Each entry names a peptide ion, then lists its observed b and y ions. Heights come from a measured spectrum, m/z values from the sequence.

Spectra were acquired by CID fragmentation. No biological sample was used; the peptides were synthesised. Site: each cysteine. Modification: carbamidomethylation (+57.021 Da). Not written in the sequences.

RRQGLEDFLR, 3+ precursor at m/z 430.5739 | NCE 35
157.108	482	b2++
175.119	517	y1+
221.138	69	b3++
249.648	69	b4++
288.203	172	y2+
306.190	69	b5++
313.210	103	b2+
340.174	69	y5++
370.712	551	b6++
425.227	999	y7++
435.271	586	y3+
489.256	34	y8++
498.290	34	b4+
501.759	723	b8++
550.298	689	y4+
558.301	827	b9++
567.307	413	y9++
679.341	310	y5+

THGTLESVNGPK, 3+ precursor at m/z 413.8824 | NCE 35
199.095	27	b4++
239.114	81	b2+
244.166	54	y2+
255.637	108	b5++
257.653	54	y5++
301.187	864	y3+
320.158	891	b6++
363.674	216	b7++
365.690	189	y7++
397.183	162	b4+
415.230	162	y4+
470.230	189	b9++
510.267	486	b5+
514.298	216	y5+
601.330	999	y6+
639.310	297	b6+
726.342	54	b7+
730.373	54	y7+

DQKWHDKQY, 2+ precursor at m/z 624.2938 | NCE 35
182.081	10	y1+
244.093	100	b2+
310.140	120	y2+
372.188	80	b3+
438.235	310	y3+
469.728	160	b7++
502.751	220	y7++
533.757	679	b8++
553.262	200	y4+
558.267	829	b4+
566.780	999	y8++
690.321	210	y5+
695.326	270	b5+
810.353	310	b6+
876.400	250	y6+
938.448	280	b7+
1004.495	130	y7+
1066.506	10	b8+

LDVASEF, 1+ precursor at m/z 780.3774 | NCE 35
295.129	20	y2+
328.187	40	b3+
382.161	40	y3+
399.224	110	b4+
453.198	70	y4+
486.256	150	b5+
552.266	130	y5+
615.298	999	b6+
667.293	20	y6+

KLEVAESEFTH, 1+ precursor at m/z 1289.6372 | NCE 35
470.297	20	b4+
533.235	10	y4+
541.334	40	b5+
620.267	90	y5+
670.377	140	b6+
749.310	60	y6+
757.409	70	b7+
820.347	110	y7+
886.452	280	b8+
919.416	130	y8+
1033.520	539	b9+
1048.458	90	y9+
1134.568	999	b10+
1161.542	110	y10+

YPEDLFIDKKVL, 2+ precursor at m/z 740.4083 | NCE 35
231.170	20	y2+
261.123	20	b2+
358.239	10	y6++
359.265	30	y3+
390.166	30	b3+
431.773	20	y7++
487.360	110	y4+
488.315	50	y8++
505.193	80	b4+
545.829	80	y9++
561.279	20	b9++
602.387	60	y5+
610.350	50	y10++
618.277	70	b5+
625.327	190	b10++
658.877	120	y11++
674.861	999	b11++
715.471	160	y6+
765.345	70	b6+
862.540	110	y7+
878.429	60	b7+
975.624	110	y8+
993.456	130	b8+
1090.651	40	y9+
1121.551	70	b9+
1219.693	30	y10+
1249.646	40	b10+

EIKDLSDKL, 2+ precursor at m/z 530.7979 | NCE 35
260.197	400	y2+
409.735	400	y7++
465.251	799	b8++
466.277	999	y8++
575.340	400	y5+
690.367	400	y6+
801.399	200	b7+
818.462	400	y7+

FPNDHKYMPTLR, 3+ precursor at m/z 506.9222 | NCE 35
175.119	139	y1+
243.655	93	y4++
245.128	70	b2+
309.176	46	y5++
370.180	325	b6++
389.251	70	y3+
390.707	23	y6++
451.711	534	b7++
454.755	209	y7++
474.198	418	b4+
486.303	999	y4+
517.232	325	b8++
523.284	767	y8++
565.758	93	b9++
580.798	46	y9++
611.257	163	b5+
616.282	46	b10++
617.344	256	y5+
637.819	279	y10++
672.824	256	b11++
686.346	767	y11++
739.352	70	b6+
780.407	372	y6+
1033.456	23	b8+

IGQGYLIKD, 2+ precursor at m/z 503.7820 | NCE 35
171.113	110	b2+
244.658	40	y4++
262.140	919	y2+
299.171	180	b3+
326.189	20	y5++
356.193	70	b4+
375.224	380	y3+
418.729	480	y7++
437.263	160	b8++
447.240	230	y8++
488.308	500	y4+
519.256	220	b5+
632.340	470	b6+
651.371	200	y5+
708.393	849	y6+
745.424	999	b7+
836.451	320	y7+
873.519	110	b8+
893.473	669	y8+

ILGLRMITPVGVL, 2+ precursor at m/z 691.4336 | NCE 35
231.170	10	y2+
284.197	10	b3+
288.192	20	y3+
397.281	20	b4+
484.313	380	y5+
498.307	20	b9++
547.841	50	b10++
553.382	30	b5+
576.352	280	b11++
578.350	50	y11++
585.361	400	y6+
625.886	999	b12++
634.892	70	y12++
684.423	10	b6+
797.507	460	b7+
829.485	30	y8+
898.554	539	b8+
985.586	30	y9+
1094.675	120	b10+
1151.697	70	b11+
1155.692	30	y11+
1250.765	30	b12+

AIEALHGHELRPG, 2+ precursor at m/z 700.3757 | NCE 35
314.171	50	b3+
329.193	80	y3+
354.693	30	y6++
383.204	10	y7++
385.208	120	b4+
415.219	40	b8++
442.277	210	y4+
451.733	90	y8++
479.741	10	b9++
498.292	60	b5+
508.275	60	y9++
536.283	40	b10++
543.794	140	y10++
571.320	130	y5+
608.315	190	y11++
614.333	729	b11++
635.351	200	b6+
662.860	110	b12++
664.857	80	y12++
692.373	310	b7+
708.379	100	y6+
765.400	470	y7+
829.432	90	b8+
902.459	999	y8+
958.474	200	b9+
1015.543	80	y9+
1071.558	80	b10+
1086.580	30	y10+
1215.623	30	y11+
1227.659	10	b11+

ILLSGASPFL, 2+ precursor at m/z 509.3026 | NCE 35
227.175	30	b2+
279.170	30	y2+
340.259	70	b3+
376.223	190	y3+
427.292	30	b4+
463.255	899	y4+
484.313	20	b5+
555.350	999	b6+
591.314	40	y6+
642.382	150	b7+
678.346	80	y7+
739.435	20	b8+
791.430	30	y8+
886.503	160	b9+
904.514	20	y9+

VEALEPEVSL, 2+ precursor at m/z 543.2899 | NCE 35
219.134	521	y2+
229.118	109	b2+
300.155	326	b3+
318.202	293	y3+
413.239	999	b4+
447.245	76	y4+
639.335	33	b6+
673.340	337	y6+
768.377	174	b7+
786.424	54	y7+
857.461	54	y8+
867.446	999	b8+
954.478	423	b9+